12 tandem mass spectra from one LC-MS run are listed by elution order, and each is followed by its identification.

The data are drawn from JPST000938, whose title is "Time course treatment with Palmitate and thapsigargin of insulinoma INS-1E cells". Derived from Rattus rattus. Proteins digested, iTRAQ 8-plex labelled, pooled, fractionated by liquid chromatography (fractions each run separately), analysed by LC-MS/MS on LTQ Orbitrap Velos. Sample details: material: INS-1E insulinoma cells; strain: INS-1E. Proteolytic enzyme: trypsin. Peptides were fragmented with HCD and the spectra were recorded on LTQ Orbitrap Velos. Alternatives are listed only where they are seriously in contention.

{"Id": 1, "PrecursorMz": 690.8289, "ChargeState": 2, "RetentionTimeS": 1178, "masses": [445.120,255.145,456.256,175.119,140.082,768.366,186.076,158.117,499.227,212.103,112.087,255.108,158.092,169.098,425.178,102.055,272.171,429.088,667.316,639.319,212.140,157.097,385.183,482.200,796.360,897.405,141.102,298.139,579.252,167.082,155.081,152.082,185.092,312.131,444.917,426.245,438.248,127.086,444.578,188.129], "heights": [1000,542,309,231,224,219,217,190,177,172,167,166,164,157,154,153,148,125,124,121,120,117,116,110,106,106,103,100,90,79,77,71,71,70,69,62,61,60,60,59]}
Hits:
  (ac)-ADRGGPAEEPSPR [secure]
Modifications: acetylation on the N-terminus
Elemental formula: C56H89N19O22
Monoisotopic mass: 1379.6430 Da
Measured neutral mass: 1379.643 Da
Order taken from the database: A1-R3, P6-A7, P10-S11
Explained peaks: 102.055 Imm-E; 112.087 Imm-R-NH3; 158.092 y1-NH3; 175.119 y1; 212.103 internal-GGP; 255.145 y2-NH3; 272.171 y2; 298.139 internal-PAE; 385.183 b3; 425.178 b4-NH3; 438.248 y4-H2O; 456.256 y4; 482.200 b5-NH3; 499.227 b5; 579.252 b6-NH3; 639.319 a7; 667.316 b7; 768.366 a8; 796.360 b8

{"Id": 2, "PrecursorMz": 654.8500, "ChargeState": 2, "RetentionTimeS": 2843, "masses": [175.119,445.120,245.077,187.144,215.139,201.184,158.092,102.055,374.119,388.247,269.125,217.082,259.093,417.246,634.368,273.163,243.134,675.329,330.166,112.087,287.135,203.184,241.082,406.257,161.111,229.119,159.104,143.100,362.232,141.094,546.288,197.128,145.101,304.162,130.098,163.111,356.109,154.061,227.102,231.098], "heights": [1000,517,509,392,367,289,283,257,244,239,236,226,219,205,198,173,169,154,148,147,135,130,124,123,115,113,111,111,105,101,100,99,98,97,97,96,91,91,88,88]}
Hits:
  (itraq8)-TIDEELER [secure]
Modifications: an iTRAQ 8-plex tag on the N-terminus
Elemental formula: C48[13C]7H93N14[15N]O21
Monoisotopic mass: 1307.6876 Da
Measured neutral mass: 1307.685 Da
Order taken from the database: I2-D3
Explained peaks: 102.055 Imm-E; 112.087 Imm-R-NH3; 158.092 y1-NH3; 175.119 y1; 287.135 y2-NH3; 304.162 y2; 356.109 internal-DEE-H2O; 374.119 internal-DEE; 406.257 b1; 417.246 y3; 546.288 y4; 634.368 b3; 675.329 y5

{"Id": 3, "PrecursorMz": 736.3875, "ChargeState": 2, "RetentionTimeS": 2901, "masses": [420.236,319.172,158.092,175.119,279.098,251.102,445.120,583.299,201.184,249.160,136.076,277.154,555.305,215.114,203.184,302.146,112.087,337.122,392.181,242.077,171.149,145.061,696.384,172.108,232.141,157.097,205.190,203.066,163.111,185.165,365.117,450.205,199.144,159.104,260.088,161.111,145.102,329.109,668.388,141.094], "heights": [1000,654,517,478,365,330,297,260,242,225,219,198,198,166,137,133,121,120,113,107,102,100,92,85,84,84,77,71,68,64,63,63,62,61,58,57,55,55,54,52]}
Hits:
  (itraq8)-DYIVVGSDSGR [secure]
Modifications: an iTRAQ 8-plex tag on the N-terminus
Elemental formula: C56[13C]7H102N17[15N]O22
Monoisotopic mass: 1470.7621 Da
Measured neutral mass: 1470.760 Da
Order taken from the database: V4-D8
Explained peaks: 112.087 Imm-R-NH3; 136.076 Imm-Y; 145.061 internal-GS; 157.097 internal-VG; 158.092 y1-NH3; 171.149 internal-VV-CO; 175.119 y1; 199.144 internal-VV; 203.066 internal-SD; 215.114 y2-NH3; 232.141 y2; 242.077 internal-GSD-H2O; 249.160 internal-YI-CO; 260.088 internal-GSD; 277.154 internal-YI; 302.146 y3-NH3; 319.172 y3; 420.236 b1; 555.305 a2; 583.299 b2; 668.388 a3; 696.384 b3

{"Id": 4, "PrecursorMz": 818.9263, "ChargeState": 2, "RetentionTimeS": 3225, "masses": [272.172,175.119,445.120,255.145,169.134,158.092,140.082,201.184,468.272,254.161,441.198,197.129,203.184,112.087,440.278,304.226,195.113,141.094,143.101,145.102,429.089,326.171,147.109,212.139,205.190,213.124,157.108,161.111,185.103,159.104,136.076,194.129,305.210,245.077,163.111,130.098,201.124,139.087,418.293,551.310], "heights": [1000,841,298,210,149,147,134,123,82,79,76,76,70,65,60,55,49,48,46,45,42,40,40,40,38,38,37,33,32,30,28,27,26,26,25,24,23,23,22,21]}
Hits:
  (itraq8)-YTPVEDLQDPR [probable]
Modifications: an iTRAQ 8-plex tag on the N-terminus
Elemental formula: C65[13C]7H113N18[15N]O24
Monoisotopic mass: 1635.8411 Da
Measured neutral mass: 1635.838 Da
Order taken from the database: T2-D9
Explained peaks: 112.087 Imm-R-NH3; 136.076 Imm-Y; 157.108 y1-H2O; 158.092 y1-NH3; 169.134 internal-PV-CO; 175.119 y1; 197.129 internal-PV; 245.077 internal-ED; 254.161 y2-H2O; 255.145 y2-NH3; 272.172 y2; 305.210 intact tag; 326.171 internal-PVE; 440.278 a1; 441.198 internal-PVED; 468.272 b1; 551.310 b2-H2O

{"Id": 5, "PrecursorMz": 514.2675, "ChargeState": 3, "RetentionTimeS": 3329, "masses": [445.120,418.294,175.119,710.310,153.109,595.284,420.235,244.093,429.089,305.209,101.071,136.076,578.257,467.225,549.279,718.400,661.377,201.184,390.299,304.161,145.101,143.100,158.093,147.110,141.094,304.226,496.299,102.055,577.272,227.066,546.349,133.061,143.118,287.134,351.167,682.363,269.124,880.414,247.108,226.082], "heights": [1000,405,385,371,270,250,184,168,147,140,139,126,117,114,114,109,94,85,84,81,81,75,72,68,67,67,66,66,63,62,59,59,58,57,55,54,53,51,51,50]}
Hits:
  (itraq8)-LQDGLDQYER [secure]
Modifications: an iTRAQ 8-plex tag on the N-terminus
Elemental formula: C59[13C]7H105N18[15N]O23
Monoisotopic mass: 1539.7836 Da
Measured neutral mass: 1539.781 Da
Order taken from the database: none
Explained peaks: 101.071 Imm-Q; 102.055 Imm-E; 136.076 Imm-Y; 158.093 y1-NH3; 175.119 y1; 244.093 internal-QD; 287.134 y2-NH3; 304.161 y2; 305.209 intact tag; 390.299 a1; 418.294 b1; 467.225 y3; 546.349 b2; 577.272 y4-H2O; 578.257 y4-NH3; 595.284 y4; 661.377 b3; 710.310 y5; 718.400 b4; 880.414 y7

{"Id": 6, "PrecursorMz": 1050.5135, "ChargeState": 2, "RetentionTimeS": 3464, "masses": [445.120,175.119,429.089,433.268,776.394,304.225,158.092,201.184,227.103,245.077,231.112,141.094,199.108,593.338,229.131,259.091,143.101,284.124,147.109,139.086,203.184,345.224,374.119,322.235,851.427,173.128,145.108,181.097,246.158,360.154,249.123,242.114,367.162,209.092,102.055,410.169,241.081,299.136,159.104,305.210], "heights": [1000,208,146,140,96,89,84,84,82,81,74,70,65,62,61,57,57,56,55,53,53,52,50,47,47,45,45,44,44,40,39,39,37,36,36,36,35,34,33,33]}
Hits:
  (itraq8)-QPEGTGM(ox)IDEEFTVAR [probable]
Modifications: an iTRAQ 8-plex tag on the N-terminus and oxidation on M7
Elemental formula: C82[13C]7H142N23[15N]O32S
Monoisotopic mass: 2099.0148 Da
Measured neutral mass: 2099.012 Da
Order taken from the database: P2-D9, F12-T13
Explained peaks: 102.055 Imm-E; 158.092 y1-NH3; 175.119 y1; 229.131 y2-NH3; 246.158 y2; 284.124 internal-PEG; 305.210 intact tag; 345.224 y3; 374.119 internal-DEE; 433.268 b1; 593.338 y5; 851.427 y7

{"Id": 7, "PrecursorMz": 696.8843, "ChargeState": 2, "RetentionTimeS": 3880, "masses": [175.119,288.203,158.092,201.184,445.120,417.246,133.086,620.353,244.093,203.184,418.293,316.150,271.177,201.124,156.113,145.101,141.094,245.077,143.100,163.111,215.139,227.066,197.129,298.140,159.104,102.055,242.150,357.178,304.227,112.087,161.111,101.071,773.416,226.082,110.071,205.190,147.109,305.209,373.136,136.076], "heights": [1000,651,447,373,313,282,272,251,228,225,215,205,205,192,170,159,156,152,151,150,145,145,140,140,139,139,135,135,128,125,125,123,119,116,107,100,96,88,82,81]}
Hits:
  (itraq8)-ISDLQDELR [secure]
Modifications: an iTRAQ 8-plex tag on the N-terminus
Elemental formula: C52[13C]7H101N16[15N]O21
Monoisotopic mass: 1391.7563 Da
Measured neutral mass: 1391.754 Da
Order taken from the database: S2-D3, L4-D6
Explained peaks: 101.071 Imm-Q; 102.055 Imm-E; 112.087 Imm-R-NH3; 158.092 y1-NH3; 175.119 y1; 271.177 y2-NH3; 288.203 y2; 298.140 internal-SDL-H2O; 305.209 intact tag; 316.150 internal-SDL; 357.178 internal-DLQ; 373.136 internal-QDE; 417.246 y3; 418.293 b1; 620.353 b3; 773.416 y6

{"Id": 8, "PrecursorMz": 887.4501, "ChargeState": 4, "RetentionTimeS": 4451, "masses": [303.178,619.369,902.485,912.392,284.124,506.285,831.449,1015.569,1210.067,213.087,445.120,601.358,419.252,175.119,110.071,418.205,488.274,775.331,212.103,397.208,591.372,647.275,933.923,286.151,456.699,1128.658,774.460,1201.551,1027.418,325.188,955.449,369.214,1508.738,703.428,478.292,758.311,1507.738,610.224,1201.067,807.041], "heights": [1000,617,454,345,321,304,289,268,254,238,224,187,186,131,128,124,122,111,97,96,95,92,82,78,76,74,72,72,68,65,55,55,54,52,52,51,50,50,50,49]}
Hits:
  (itraq8)-NSLPDALLPNLLDRTPNEEIDHQNDDQR [secure]
Modifications: an iTRAQ 8-plex tag on the N-terminus
Elemental formula: C142[13C]7H240N45[15N]O54
Monoisotopic mass: 3545.7653 Da
Measured neutral mass: 3545.771 Da
Order taken from the database: P4-D5, P9-D13, R14-I20, N24-D25
Explained peaks: 110.071 Imm-H; 175.119 y1; 212.103 internal-PN; 213.087 internal-PD; 284.124 internal-PDA; 286.151 y2-NH3; 303.178 y2; 325.188 internal-LPN; 397.208 internal-LPDA; 418.205 y3; 419.252 b1; 456.699 y7^2; 478.292 a2; 488.274 b2-H2O; 506.285 b2; 591.372 a3; 601.358 b3-H2O; 619.369 b3; 647.275 y5; 758.311 y6-NH3; 775.331 y6; 807.041 y20^3; 831.449 b5; 902.485 b6; 912.392 y7; 933.923 y15^2; 1015.569 b7; 1027.418 y8; 1128.658 b8; 1201.067 y20-H2O^2; 1201.551 y20-NH3^2; 1210.067 y20^2

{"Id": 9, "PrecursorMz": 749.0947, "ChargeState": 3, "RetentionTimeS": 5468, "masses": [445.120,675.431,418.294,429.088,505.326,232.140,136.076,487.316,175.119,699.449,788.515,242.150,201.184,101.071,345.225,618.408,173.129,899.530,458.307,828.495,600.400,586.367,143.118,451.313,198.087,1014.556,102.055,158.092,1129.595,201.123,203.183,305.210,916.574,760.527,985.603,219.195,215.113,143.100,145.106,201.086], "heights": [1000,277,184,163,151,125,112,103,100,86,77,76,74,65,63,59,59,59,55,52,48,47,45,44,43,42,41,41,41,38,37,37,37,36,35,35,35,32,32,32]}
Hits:
  (itraq8)-LSIGLQSLDDAELQLLGR [secure]
Modifications: an iTRAQ 8-plex tag on the N-terminus
Elemental formula: C91[13C]7H169N26[15N]O32
Monoisotopic mass: 2244.2632 Da
Measured neutral mass: 2244.262 Da
Order taken from the database: S7-L8
Explained peaks: 101.071 Imm-Q; 102.055 Imm-E; 158.092 y1-NH3; 173.129 internal-SI-CO; 175.119 y1; 201.086 internal-AE; 201.123 internal-SI; 215.113 y2-NH3; 232.140 y2; 242.150 internal-LQ; 305.210 intact tag; 345.225 y3; 418.294 b1; 458.307 y4; 487.316 b2-H2O; 505.326 b2; 586.367 y5; 600.400 b3-H2O; 618.408 b3; 675.431 b4; 699.449 y6; 760.527 a5; 788.515 b5; 828.495 y7; 899.530 y8; 916.574 b6; 985.603 b7-H2O; 1014.556 y9; 1129.595 y10

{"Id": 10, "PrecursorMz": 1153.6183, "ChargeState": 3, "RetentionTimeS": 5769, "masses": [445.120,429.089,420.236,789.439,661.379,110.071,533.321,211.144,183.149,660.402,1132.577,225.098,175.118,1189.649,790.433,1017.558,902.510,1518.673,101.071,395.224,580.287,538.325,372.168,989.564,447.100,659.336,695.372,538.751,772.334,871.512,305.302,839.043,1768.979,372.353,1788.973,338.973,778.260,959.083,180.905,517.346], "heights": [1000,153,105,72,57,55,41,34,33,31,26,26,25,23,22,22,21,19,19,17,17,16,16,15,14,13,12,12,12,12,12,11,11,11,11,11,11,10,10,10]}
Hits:
  (itraq8)-DLQQLDDTTQLPLLSHFAETVEGLTTIR [probable]
Modifications: an iTRAQ 8-plex tag on the N-terminus
Elemental formula: C145[13C]7H248N39[15N]O51
Monoisotopic mass: 3457.8247 Da
Measured neutral mass: 3457.833 Da
Order taken from the database: T8-F17, A18-E19, T20-V21, G23-I27
Explained peaks: 101.071 Imm-Q; 110.071 Imm-H; 175.118 y1; 372.168 internal-SHF; 395.224 y7^2; 420.236 b1; 533.321 b2; 660.402 y6; 661.379 b3; 789.439 b4; 790.433 b4 M+1; 902.510 b5; 989.564 y9; 1017.558 b6; 1132.577 b7; 1189.649 y11

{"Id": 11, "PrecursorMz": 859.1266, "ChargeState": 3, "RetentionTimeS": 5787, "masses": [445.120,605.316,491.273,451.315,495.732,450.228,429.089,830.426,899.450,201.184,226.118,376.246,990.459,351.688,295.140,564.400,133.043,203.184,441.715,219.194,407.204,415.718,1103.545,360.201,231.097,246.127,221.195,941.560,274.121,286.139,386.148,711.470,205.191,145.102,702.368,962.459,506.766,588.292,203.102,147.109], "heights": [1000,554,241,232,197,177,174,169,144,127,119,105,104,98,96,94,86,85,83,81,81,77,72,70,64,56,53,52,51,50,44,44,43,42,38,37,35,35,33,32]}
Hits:
  (itraq8)-ADNPQC(cam)LLGDFVTEFLK(itraq8) [secure]
Modifications: an iTRAQ 8-plex tag on the N-terminus, carbamidomethylation on C6 and an iTRAQ 8-plex tag on K17
Elemental formula: C102[13C]14H183N27[15N]2O34S
Monoisotopic mass: 2574.3613 Da
Measured neutral mass: 2574.358 Da
Order taken from the database: L8-V12, T13-E14
Explained peaks: 133.043 Imm-C(cam); 286.139 internal-LGD; 376.246 b1; 386.148 internal-PQC(cam); 451.315 y1; 491.273 b2; 564.400 y2; 588.292 b3-NH3; 605.316 b3; 702.368 b4; 711.470 y3; 830.426 b5; 941.560 y5; 962.459 a6; 990.459 b6; 1103.545 b7

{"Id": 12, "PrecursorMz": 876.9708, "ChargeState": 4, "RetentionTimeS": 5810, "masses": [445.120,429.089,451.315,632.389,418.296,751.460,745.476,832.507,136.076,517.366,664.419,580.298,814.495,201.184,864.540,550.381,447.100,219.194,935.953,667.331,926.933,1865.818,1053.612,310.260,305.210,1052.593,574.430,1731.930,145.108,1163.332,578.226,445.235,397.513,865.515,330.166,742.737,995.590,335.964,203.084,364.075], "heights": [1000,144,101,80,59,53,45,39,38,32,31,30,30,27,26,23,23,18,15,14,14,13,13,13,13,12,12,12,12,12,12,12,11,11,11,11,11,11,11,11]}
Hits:
  (itraq8)-LVDISYGGENGFNQAIELSTEVLSNVK(itraq8) [probable]
Modifications: an iTRAQ 8-plex tag on the N-terminus and an iTRAQ 8-plex tag on K27
Elemental formula: C141[13C]14H250N38[15N]2O51
Monoisotopic mass: 3503.8609 Da
Measured neutral mass: 3503.854 Da
Order taken from the database: G8-V22
Explained peaks: 136.076 Imm-Y; 305.210 intact tag; 330.166 internal-ELS; 418.296 b1; 451.315 y1; 517.366 b2; 550.381 y2; 632.389 b3; 664.419 y3; 745.476 b4; 751.460 y4; 814.495 b5-H2O; 832.507 b5; 864.540 y5; 995.590 b6; 1052.593 b7; 1053.612 b7 M+1